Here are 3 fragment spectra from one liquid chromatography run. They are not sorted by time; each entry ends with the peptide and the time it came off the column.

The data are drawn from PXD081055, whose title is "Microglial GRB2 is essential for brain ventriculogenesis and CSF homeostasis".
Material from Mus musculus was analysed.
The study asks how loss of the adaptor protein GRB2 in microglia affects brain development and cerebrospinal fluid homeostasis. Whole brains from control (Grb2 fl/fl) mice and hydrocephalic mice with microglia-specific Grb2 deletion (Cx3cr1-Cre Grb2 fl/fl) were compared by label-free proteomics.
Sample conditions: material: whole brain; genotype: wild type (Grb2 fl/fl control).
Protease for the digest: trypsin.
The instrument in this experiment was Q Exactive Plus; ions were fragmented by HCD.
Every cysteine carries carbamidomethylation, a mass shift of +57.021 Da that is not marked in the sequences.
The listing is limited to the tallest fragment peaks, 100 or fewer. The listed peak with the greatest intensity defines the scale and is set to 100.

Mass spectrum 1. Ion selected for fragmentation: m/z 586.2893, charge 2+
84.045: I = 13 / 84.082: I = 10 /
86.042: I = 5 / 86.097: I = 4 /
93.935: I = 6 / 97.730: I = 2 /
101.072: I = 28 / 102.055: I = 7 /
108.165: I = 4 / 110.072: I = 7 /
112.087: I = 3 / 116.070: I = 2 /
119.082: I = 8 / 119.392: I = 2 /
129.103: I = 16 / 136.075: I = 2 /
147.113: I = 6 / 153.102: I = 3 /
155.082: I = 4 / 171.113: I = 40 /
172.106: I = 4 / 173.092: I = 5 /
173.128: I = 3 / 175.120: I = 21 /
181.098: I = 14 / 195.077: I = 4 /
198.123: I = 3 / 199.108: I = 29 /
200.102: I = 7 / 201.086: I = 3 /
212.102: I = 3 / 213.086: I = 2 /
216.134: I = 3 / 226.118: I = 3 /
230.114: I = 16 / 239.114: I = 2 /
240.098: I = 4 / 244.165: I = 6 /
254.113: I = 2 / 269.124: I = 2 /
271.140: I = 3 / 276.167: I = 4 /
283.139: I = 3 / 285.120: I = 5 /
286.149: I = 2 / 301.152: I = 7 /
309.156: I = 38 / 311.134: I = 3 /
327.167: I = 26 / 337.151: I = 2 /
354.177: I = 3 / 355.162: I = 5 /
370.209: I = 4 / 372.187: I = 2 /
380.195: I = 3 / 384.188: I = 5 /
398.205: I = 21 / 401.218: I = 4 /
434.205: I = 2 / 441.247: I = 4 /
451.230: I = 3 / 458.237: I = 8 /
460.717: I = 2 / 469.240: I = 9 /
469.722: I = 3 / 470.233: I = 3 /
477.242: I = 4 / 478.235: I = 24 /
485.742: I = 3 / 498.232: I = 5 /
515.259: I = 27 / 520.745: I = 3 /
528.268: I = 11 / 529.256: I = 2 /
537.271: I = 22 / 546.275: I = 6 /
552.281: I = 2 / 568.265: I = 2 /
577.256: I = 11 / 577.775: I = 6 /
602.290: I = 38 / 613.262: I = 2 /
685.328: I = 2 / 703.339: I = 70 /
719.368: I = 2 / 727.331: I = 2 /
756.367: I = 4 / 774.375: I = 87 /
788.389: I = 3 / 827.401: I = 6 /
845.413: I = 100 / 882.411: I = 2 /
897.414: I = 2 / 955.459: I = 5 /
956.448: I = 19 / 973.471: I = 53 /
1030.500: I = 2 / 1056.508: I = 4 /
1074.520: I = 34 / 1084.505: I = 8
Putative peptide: PTQAATSGGPER, 99%
Assignments: 84.045 is immonium E-H2O | 101.072 is immonium Q | 102.055 is immonium E | 112.087 is immonium R-NH3 | 155.082 is int GP | 171.113 is a2 | 173.092 is int AT | 175.120 is y1 | 181.098 is b2-H2O | 199.108 is b2 | 200.102 is int QA | 212.102 is int GGP | 230.114 is int TQ | 271.140 is int QAA | 283.139 is int TQA-H2O | 286.149 is y2-H2O | 301.152 is int TQA | 309.156 is b3-H2O | 327.167 is b3 | 370.209 is a4 | 372.187 is int TQAA | 380.195 is b4-H2O | 384.188 is y3-NH3 | 398.205 is b4 | 401.218 is y3 | 441.247 is a5 | 451.230 is b5-H2O | 458.237 is y4 | 469.240 is b5 | 478.235 is y10-H2O^2 | 498.232 is y5-NH3 | 515.259 is y5 | 552.281 is b6-H2O | 577.775 is prec-NH3^2 | 602.290 is y6 | 685.328 is y7-H2O | 703.339 is y7 | 756.367 is y8-H2O | 774.375 is y8 | 827.401 is y9-H2O | 845.413 is y9 | 955.459 is y10-H2O | 956.448 is y10-NH3 | 973.471 is y10 | 1056.508 is y11-H2O | 1074.520 is y11
RT: 16.3 min

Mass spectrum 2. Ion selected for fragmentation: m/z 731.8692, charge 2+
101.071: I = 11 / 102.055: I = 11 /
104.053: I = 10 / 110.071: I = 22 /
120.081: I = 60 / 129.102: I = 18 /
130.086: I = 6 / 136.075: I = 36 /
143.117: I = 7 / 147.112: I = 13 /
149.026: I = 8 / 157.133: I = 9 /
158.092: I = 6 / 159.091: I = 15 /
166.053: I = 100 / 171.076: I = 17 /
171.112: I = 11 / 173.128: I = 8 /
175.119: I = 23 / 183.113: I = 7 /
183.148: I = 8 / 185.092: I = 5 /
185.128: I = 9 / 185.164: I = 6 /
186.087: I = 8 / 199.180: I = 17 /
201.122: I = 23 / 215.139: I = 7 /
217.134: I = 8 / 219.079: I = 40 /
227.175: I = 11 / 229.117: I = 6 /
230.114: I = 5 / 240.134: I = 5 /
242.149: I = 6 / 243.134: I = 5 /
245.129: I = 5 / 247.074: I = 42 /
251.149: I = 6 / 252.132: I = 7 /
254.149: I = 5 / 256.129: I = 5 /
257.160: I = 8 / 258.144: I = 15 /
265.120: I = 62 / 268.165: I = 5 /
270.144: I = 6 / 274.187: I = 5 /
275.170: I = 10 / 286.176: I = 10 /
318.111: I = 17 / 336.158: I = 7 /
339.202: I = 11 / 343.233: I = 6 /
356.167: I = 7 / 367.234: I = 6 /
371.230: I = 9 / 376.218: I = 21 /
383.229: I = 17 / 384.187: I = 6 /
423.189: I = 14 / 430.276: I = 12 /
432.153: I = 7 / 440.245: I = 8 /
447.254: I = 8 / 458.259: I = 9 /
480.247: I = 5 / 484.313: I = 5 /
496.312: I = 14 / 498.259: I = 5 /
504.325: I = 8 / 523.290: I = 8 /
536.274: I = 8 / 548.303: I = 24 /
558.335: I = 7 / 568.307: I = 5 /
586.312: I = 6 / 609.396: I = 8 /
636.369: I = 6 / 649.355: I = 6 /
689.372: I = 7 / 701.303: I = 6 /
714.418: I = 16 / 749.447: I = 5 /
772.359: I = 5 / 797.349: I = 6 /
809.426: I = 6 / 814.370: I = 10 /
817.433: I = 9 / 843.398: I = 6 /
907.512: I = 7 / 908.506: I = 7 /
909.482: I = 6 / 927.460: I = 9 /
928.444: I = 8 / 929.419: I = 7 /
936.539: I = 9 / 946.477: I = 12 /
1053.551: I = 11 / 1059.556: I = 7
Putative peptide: DMANPTALLLSAVM(ox), 99%
Assignments: 102.055 is y1-CH4SO | 104.053 is immonium M | 166.053 is y1 | 201.122 is y2-CH4SO | 219.079 is a2 | 240.134 is int SAV-H2O | 247.074 is b2 | 252.132 is int PTA-H2O | 258.144 is int SAV | 265.120 is y2 | 268.165 is int TAL-H2O | 270.144 is int PTA | 286.176 is int TAL | 318.111 is b3 | 336.158 is y3 | 371.230 is int LSAV | 383.229 is int PTAL | 384.187 is int ANPT | 423.189 is y4 | 432.153 is b4 | 496.312 is int PTALL | 536.274 is y5 | 609.396 is int PTALLL | 649.355 is y6 | 797.349 is b8-NH3 | 814.370 is b8 | 927.460 is b9
RT: 158.7 min

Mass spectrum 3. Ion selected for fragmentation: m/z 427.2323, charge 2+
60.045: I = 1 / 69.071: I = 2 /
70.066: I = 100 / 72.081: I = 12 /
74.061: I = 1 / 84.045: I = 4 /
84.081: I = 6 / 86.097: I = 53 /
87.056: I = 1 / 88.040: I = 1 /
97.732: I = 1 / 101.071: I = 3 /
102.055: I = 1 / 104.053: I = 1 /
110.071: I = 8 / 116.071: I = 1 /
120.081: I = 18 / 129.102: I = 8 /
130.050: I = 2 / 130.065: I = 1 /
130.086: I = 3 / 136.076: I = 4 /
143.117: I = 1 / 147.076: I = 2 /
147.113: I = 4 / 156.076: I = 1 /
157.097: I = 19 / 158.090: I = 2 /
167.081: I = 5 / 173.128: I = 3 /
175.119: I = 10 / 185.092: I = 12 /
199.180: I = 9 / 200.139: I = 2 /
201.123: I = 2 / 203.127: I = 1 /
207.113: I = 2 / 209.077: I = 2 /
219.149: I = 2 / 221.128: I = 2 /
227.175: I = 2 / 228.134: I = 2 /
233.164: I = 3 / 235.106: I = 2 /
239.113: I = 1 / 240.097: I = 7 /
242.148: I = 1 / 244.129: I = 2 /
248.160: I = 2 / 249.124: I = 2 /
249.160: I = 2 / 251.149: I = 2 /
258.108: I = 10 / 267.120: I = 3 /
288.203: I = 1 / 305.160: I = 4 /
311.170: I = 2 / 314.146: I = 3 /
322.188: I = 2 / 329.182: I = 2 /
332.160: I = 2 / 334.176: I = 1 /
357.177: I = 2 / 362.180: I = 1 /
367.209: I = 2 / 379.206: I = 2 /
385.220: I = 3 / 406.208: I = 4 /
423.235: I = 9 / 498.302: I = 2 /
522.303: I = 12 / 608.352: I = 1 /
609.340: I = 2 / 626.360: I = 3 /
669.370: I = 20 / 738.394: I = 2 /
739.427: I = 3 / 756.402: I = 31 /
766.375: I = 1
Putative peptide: PSFVTFR, 99%
Assignments: 60.045 is immonium S | 70.066 is immonium P | 72.081 is immonium V | 74.061 is immonium T | 120.081 is immonium F | 157.097 is a2 | 158.090 is y1-NH3 | 167.081 is b2-H2O | 173.128 is int VT-CO | 175.119 is y1 | 185.092 is b2 | 201.123 is int VT | 207.113 is int SF-CO | 221.128 is int TF-CO | 235.106 is int SF | 249.124 is int TF | 305.160 is y2-NH3 | 314.146 is b3-H2O | 322.188 is y2 | 332.160 is b3 | 334.176 is int SFV | 406.208 is y3-NH3 | 423.235 is y3 | 522.303 is y4 | 669.370 is y5 | 738.394 is y6-H2O | 756.402 is y6
RT: 75.6 min